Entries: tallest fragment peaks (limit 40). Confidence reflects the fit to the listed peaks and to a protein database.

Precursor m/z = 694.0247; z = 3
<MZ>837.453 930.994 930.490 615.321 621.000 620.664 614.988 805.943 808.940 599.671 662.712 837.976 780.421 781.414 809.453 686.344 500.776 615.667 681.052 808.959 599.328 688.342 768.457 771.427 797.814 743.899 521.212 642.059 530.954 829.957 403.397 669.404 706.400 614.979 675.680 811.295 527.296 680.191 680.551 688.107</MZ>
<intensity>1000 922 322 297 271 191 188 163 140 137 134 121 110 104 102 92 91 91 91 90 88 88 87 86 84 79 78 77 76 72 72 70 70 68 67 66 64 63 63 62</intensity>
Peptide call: GYWGGPAFLRKLFHLGM(ox)N
Probability correct: 60%
Lower-ranked matches: none close
Observed mass: 2079.052 Da
Ions assigned:
837.453: y15 2+
930.490: y16 2+
621.000: y16 3+ 13C
620.664: y16 3+
808.940: y14 2+
780.421: y13 2+
688.342: parent-NH3 3+
521.212: b5

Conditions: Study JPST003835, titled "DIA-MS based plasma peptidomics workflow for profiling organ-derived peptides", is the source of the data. This one is from Mus musculus. Experimental condition: material: liver; extract: endogenous peptide extract. Data were acquired on peptides that had not been treated with a protease. Mass spectrometer used: timsTOF HT.